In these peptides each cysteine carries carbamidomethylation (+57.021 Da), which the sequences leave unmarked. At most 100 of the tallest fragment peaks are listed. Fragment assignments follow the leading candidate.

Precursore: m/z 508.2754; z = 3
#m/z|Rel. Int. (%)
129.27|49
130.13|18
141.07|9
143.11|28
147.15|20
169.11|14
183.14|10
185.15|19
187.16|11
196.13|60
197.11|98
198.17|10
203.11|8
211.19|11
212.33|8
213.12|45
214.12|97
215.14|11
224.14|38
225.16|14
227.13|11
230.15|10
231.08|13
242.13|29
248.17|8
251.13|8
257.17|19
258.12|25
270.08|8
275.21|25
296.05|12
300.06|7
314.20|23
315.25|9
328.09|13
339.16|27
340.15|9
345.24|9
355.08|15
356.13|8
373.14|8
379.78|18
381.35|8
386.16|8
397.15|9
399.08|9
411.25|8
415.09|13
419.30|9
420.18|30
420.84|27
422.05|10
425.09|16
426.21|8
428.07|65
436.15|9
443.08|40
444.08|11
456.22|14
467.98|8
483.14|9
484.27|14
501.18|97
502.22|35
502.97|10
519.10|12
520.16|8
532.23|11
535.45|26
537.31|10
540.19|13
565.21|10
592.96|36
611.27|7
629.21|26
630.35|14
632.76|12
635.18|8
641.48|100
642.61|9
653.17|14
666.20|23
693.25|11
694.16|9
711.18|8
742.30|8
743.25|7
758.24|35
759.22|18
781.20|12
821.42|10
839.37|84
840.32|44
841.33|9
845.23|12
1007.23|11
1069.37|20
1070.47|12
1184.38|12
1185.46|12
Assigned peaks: y1 (147.15), y2 (275.21), y4 (501.18), y4++ (251.13), y5 (629.21), y6 (742.30), y7 (839.37), y7++ (420.18), y9 (1069.37), y9++ (535.45), y10 (1184.38), y10++ (592.96), y11++ (641.48), y11+++ (428.07), b2 (242.13), b3 (339.16), b7 (781.20), y2-NH3 (258.12), y3-H2O (386.16), y5-H2O (611.27), y7-H2O++ (411.25), b2-H2O (224.14), b4-H2O (436.15), b5-H2O (537.31), a2 (214.12), y4 13C (502.22), y5 13C (630.35), y7 13C (840.32), y9 13C (1070.47)
Shortlist:
1. QLPDTEPLKPEQK 0.99
Elemental formula: C67H111N17O23
Theoretical neutral mass: 1521.8039 Da
Bonds covered: 9 of 12
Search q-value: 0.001
Protein's organism: Plasmodium berghei

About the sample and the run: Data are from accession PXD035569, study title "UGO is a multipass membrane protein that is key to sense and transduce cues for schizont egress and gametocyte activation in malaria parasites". Material from Plasmodium berghei ANKA was analysed. Experimental condition: strain: ANKA; material: purified gametocytes; extract: co-immunoprecipitation, on-bead trypsin digest. Protein cleavage by trypsin. Run on Orbitrap Fusion Lumos. Fragments were measured at unit resolution, so match them within 0.5 m/z.